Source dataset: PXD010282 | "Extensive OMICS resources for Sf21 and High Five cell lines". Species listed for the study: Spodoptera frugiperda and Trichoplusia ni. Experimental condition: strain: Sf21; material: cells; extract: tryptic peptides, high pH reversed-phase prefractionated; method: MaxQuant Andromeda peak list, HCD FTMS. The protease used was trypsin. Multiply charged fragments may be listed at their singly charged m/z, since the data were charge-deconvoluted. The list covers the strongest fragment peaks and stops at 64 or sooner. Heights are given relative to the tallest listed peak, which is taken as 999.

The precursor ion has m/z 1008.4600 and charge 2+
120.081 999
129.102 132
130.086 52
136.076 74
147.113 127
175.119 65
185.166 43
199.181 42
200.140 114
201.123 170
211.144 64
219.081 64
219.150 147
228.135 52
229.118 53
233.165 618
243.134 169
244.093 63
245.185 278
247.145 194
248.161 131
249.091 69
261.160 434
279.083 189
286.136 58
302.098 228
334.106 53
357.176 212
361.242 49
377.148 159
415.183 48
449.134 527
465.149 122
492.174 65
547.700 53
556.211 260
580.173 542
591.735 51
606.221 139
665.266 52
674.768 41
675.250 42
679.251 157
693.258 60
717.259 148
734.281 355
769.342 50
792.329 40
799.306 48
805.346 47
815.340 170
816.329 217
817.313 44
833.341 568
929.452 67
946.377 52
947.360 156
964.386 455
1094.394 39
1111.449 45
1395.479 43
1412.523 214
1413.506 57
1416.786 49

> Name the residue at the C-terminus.
Leucine or isoleucine (L/I)

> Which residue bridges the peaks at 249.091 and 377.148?
The peaks are 128.057 apart, matching glutamine (Q) with residue mass 128.059.

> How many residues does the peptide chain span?
Number of residues: 17.

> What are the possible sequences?
1) M[Oxidation]TQDNQVMM[Oxidation]ADDIVFLI (confident)

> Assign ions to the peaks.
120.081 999 imm F
129.102 132 unassigned
130.086 52 unassigned
136.076 74 unassigned
147.113 127 unassigned
175.119 65 unassigned
185.166 43 unassigned
199.181 42 unassigned
200.140 114 QV-28 internal
201.123 170 DI-28 internal
211.144 64 unassigned
219.081 64 M[Oxidation]A internal
219.150 147 VF-28 internal
228.135 52 QV internal
229.118 53 DI internal
233.165 618 FL-28 internal
243.134 169 unassigned
244.093 63 QD internal
245.185 278 y2
247.145 194 VF internal
248.161 131 unassigned
249.091 69 b2
261.160 434 FL internal
279.083 189 MM[Oxidation] internal
286.136 58 unassigned
302.098 228 ADD internal
334.106 53 M[Oxidation]AD internal
357.176 212 unassigned
361.242 49 unassigned
377.148 159 b3
415.183 48 ADDI internal
449.134 527 M[Oxidation]ADD internal
465.149 122 MM[Oxidation]AD internal
492.174 65 b4
547.700 53 unassigned
556.211 260 unassigned
580.173 542 unassigned
591.735 51 unassigned
606.221 139 b5
665.266 52 unassigned
674.768 41 unassigned
675.250 42 unassigned
679.251 157 unassigned
693.258 60 unassigned
717.259 148 b6-17
734.281 355 b6
769.342 50 b7-64
792.329 40 unassigned
799.306 48 unassigned
805.346 47 a7
815.340 170 b7-18
816.329 217 b7-17
817.313 44 unassigned
833.341 568 b7
929.452 67 unassigned
946.377 52 b8-18
947.360 156 b8-17
964.386 455 b8
1094.394 39 b9-17
1111.449 45 unassigned
1395.479 43 b12-17
1412.523 214 b12
1413.506 57 unassigned
1416.786 49 unassigned

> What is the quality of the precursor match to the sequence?
The calculated m/z is 1008.4598, so the error is +0.2 ppm.

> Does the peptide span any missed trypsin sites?
Count: 0.